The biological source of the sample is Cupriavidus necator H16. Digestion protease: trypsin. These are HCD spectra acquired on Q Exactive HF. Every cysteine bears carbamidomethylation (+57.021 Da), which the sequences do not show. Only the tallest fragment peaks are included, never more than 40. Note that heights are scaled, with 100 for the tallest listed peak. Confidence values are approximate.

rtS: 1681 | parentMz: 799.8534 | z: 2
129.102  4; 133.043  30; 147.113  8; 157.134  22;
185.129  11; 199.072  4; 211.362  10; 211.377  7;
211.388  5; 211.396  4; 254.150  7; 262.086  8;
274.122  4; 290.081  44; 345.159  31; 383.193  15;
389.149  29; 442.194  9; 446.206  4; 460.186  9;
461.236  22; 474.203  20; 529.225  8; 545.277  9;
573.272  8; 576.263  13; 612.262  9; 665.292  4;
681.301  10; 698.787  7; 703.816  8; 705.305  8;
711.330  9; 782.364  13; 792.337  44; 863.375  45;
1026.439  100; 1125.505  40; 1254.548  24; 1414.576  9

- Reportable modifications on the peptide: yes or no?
  No, there is none to report.

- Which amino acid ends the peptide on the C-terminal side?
  K, that is, lysine.

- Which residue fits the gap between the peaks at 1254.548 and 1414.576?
  The difference is 160.028, which corresponds to cysteine (C) with carbamidomethylation, residue mass 160.031.

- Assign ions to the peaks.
  129.102 [y1-H2O], 133.043 [C(cam) immonium], 147.113 [y1], 157.134 [a2], 185.129 [b2], 262.086 [internal-CE-CO], 274.122 [internal-LC], 290.081 [internal-CE], 345.159 [b3], 389.149 [internal-CEV], 446.206 [a4], 461.236 [y4], 474.203 [b4], 545.277 [a5], 573.272 [b5], 576.263 [y5], 698.787 [y12-H2O(2+)], 705.305 [y6], 792.337 [y7], 863.375 [y8], 1026.439 [y9], 1125.505 [y10], 1254.548 [y11], 1414.576 [y12]

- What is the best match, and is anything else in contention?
  ALCEVYASEDGQEK (0.99)

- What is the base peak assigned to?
  At m/z 1026.439 the ion is y9, which denotes the last 9 residues (YASEDGQEK), charge 1+.